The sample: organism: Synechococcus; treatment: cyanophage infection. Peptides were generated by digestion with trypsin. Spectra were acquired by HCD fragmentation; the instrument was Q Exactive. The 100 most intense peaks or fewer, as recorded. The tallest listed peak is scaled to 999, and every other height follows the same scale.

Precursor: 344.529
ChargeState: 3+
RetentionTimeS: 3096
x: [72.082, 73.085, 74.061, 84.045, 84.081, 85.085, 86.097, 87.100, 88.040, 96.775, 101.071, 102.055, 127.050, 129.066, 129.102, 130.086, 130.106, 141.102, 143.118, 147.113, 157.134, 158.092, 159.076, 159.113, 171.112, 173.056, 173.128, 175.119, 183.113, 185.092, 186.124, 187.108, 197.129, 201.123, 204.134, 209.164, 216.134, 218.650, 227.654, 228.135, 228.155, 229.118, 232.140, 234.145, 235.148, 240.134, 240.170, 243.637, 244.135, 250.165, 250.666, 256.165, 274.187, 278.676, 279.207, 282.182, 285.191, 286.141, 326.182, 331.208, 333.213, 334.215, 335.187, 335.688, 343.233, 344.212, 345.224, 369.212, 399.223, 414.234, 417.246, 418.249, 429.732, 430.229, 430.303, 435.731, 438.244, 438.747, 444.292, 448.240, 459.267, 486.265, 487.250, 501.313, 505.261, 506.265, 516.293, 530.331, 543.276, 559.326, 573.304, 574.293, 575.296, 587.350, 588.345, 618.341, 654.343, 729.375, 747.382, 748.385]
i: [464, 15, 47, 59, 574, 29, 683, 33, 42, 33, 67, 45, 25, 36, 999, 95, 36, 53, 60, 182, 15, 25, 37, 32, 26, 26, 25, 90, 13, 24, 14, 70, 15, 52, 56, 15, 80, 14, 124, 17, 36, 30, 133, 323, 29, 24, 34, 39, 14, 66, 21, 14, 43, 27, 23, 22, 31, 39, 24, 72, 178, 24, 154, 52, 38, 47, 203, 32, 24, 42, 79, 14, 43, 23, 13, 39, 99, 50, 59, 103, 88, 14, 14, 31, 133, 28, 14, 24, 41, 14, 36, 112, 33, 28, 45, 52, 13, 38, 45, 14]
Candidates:
- [Carbamidomethyl]-VKELGDVSK: 90%
Modifications: carbamidomethylation on the N-terminus; Matched intensity: 65%; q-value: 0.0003; Residues whose order the peaks leave open: none
Assigned peaks: 147.113 (y1) | 74.061 (y1^2) | 234.145 (y2) | 333.213 (y3) | 448.240 (y4) | 505.261 (y5) | 618.341 (y6) | 747.382 (y7) | 438.244 (y8^2) | 285.191 (b2) | 414.234 (b3) | 130.086 (y1-17) | 216.134 (y2-18) | 430.229 (y4-18) | 487.250 (y5-18) | 729.375 (y7-18) | 429.732 (y8-17^2) | 129.102 (a1) | 516.293 (p^2) | 143.118 (int LG-28) | 159.113 (int VS-28) | 171.112 (int LG) | 173.056 (int GD) | 187.108 (int VS) | 286.141 (int LGD) | 72.082 (imm V) | 84.045 (imm E-18) | 84.081 (imm K-17) | 86.097 (imm L/I) | 88.040 (imm D) | 102.055 (imm E) | 73.085 (imm V isotope) | 85.085 (imm K-17 isotope) | 87.100 (imm L/I isotope) | 130.106 (a1 isotope) | 235.148 (y2 isotope) | 334.215 (y3 isotope) | 438.747 (y8^2 isotope) | 506.265 (y5 isotope) | 748.385 (y7 isotope)